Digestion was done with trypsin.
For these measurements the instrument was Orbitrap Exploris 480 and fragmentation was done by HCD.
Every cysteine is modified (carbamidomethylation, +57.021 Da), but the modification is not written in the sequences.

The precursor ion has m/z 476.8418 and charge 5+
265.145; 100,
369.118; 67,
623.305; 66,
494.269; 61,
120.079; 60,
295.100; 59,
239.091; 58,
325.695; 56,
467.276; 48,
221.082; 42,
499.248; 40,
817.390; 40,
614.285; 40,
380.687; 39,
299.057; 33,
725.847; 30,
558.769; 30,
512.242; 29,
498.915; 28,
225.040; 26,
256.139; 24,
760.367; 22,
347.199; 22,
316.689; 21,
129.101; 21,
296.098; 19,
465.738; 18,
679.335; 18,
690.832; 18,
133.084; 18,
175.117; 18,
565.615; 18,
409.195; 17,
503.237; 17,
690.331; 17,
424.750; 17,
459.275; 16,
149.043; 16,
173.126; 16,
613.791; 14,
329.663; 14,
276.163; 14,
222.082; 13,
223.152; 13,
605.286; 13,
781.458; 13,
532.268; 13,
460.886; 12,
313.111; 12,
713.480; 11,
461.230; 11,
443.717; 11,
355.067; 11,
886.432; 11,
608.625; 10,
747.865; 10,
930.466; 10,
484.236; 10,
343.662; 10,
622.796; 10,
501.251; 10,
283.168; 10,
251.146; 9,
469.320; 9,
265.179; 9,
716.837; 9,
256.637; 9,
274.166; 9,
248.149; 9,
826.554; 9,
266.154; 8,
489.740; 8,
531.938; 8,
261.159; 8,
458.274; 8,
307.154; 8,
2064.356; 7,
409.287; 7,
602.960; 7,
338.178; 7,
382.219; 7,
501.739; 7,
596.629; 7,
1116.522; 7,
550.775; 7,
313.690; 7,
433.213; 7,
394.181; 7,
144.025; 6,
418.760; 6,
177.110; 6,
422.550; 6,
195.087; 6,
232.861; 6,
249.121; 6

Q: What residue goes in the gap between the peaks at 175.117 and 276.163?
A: They sit 101.046 apart, and that matches threonine (T) (residue mass 101.048).

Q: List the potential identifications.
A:
1. HKGSFETVHIQDALGHEFATR | secure

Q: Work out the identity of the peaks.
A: y1 at 175.117, y2 at 276.163, y3 at 347.199, y4 at 494.269, y5 at 623.305, y6 at 760.367, y6^2 at 380.687, y7 at 817.390, y7^2 at 409.195, y8 at 930.466, y8^2 at 465.738, y9^2 at 501.251, y10 at 1116.522, y10^2 at 558.769, y11^2 at 622.796, y12^2 at 679.335, y13^2 at 747.865, y13^3 at 498.915, y14^3 at 531.938, y15^3 at 565.615, y16^3 at 608.625, b2 at 266.154, b6^2 at 343.662, b7^2 at 394.181, b8 at 886.432, b8^2 at 443.717, b9^2 at 512.242, b12^2 at 690.331, b13^2 at 725.847, b13^3 at 484.236, y11-H2O^2 at 613.791, y11-NH3^2 at 614.285, b2-H2O at 248.149, b9-H2O^2 at 503.237, b13-H2O^2 at 716.837, int. TVH at 338.178, imm(F) at 120.079, y13^3 iso1 at 499.248, y14^3 iso1 at 532.268, b12^2 iso1 at 690.832

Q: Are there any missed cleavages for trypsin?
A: n = 1; after K2.

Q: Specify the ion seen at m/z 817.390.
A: You are looking at y7 at m/z 817.390, which corresponds to the last 7 residues (GHEFATR), charge 1+.

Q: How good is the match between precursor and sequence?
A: The theoretical m/z is 476.8417, which gives an error of +0.3 ppm.

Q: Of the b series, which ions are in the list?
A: b2, b6, b7, b8, b9, b12 and b13.